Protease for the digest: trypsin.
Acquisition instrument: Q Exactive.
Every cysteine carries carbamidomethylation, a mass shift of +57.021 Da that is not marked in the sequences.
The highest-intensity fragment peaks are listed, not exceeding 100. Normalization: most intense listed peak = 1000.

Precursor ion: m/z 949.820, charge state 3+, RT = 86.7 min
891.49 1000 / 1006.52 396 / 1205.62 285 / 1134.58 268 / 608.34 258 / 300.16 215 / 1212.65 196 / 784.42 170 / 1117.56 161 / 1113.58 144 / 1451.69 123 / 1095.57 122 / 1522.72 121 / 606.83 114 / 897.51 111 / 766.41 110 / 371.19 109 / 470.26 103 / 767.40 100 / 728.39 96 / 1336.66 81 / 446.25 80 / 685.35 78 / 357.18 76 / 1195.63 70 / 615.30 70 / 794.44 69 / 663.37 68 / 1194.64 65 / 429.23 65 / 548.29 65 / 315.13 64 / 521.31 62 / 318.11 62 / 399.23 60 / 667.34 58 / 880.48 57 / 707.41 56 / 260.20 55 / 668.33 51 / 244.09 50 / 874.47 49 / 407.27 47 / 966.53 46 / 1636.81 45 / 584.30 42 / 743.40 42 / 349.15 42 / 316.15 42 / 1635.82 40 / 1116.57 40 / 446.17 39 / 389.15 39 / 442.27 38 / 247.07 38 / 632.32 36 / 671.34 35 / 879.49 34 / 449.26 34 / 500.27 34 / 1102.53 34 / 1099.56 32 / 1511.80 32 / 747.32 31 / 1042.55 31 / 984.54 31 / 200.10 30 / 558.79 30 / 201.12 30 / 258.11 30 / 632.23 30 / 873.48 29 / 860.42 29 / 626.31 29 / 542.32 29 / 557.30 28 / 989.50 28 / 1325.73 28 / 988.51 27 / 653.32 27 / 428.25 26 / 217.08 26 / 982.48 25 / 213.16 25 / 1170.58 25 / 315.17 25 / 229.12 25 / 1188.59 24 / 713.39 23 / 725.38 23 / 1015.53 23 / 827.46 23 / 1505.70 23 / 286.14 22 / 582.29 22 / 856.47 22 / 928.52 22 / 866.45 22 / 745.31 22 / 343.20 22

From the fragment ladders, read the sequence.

Precursor m/z 949.820 at 3+ works out to 2846.438 Da neutral mass.

y series, read from the C-terminus, beginning at water plus a proton (19.018):
y2 260.20: +241.18 = possibly K + L/I
y3 407.27: +147.07 = F
y4 521.31: +114.04 = N
y5 608.34: +87.03 = S
y6 707.41: +99.07 = V
y7 794.44: +87.03 = S
y8 891.49: +97.05 = P
y9 1006.52: +115.03 = D
y10 1134.58: +128.06 = Q
y11 1205.62: +71.04 = A
y12 1336.66: +131.04 = M
y13 1451.69: +115.03 = D
y14 1522.72: +71.03 = A
y15 1635.82: +113.10 = L/I
From the final y ion to the full peptide (MH+): 1211.63 = a stretch of undetermined residues

b ions read from the N-terminal end; the starting point is a proton (1.007):
b? 300.16: +299.15 = possibly L/I + W
b? 371.19: +71.03 = A
b? 470.26: +99.07 = V
b? 584.30: +114.04 = N
b? 685.35: +101.05 = T
b? 784.42: +99.07 = V
b? 897.51: +113.09 = L/I
b? 984.54: +87.03 = S
b? 1113.58: +129.04 = E
b? 1212.65: +99.07 = V
b? 1325.73: +113.08 = L/I
b? 1511.80: +186.07 = possibly W, or A + D, or E + G

From these steps alone: [299.15 Da]AVNTVLSEVLADMAQDPSVSNF[241.18 Da]. Each L may be isoleucine.

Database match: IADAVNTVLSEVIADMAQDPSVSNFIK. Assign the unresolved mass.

299.15 Da is IAD, whose residues add up to 299.148.
241.18 Da is IK, whose residues add up to 241.179.
Whole peptide: calculated 2846.437 Da, measured 2846.438.

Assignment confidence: firm
Assigned peaks: 200.10 (internal AQ); 201.12 (internal TV); 213.16 (internal VL); 217.08 (internal SE); 229.12 (internal EV); 244.09 (internal QD); 247.07 (internal DM); 258.11 (internal ADA); 260.20 (y2+); 286.14 (internal DAV); 300.16 (b3+); 315.13 (internal AQD); 315.17 (internal VNT); 316.15 (internal SEV); 318.11 (internal ADM); 343.20 (a4+); 349.15 (internal SNF); 357.18 (internal ADAV); 371.19 (b4+); 389.15 (internal ADMA); 399.23 (internal VIAD); 407.27 (y3+); 428.25 (internal NTVL); 429.23 (internal VLSE); 442.27 (a5+); 446.17 (internal DMAQ); 446.25 (y8++); 470.26 (b5+); 521.31 (y4+); 558.79 (y10-H2O++); 584.30 (b6+); 608.34 (y5+); 667.34 (b7-H2O+); 668.33 (b7-NH3+); 685.35 (b7+); 707.41 (y6+); 766.41 (b8-H2O+); 767.40 (b8-NH3+); 784.42 (b8+); 794.44 (y7+); 873.48 (y8-H2O+); 874.47 (y8-NH3+); 879.49 (b9-H2O+); 880.48 (b9-NH3+); 891.49 (y8+); 897.51 (b9+); 966.53 (b10-H2O+); 984.54 (b10+); 988.51 (y9-H2O+); 989.50 (y9-NH3+); 1006.52 (y9+); 1095.57 (b11-H2O+); 1113.58 (b11+); 1116.57 (y10-H2O+); 1117.56 (y10-NH3+); 1134.58 (y10+); 1188.59 (y11-NH3+); 1194.64 (b12-H2O+); 1195.63 (b12-NH3+); 1205.62 (y11+); 1212.65 (b12+); 1325.73 (b13+); 1336.66 (y12+); 1451.69 (y13+); 1505.70 (y14-NH3+); 1511.80 (b15+); 1522.72 (y14+); 1635.82 (y15+); 1636.81 (y15+ iso1)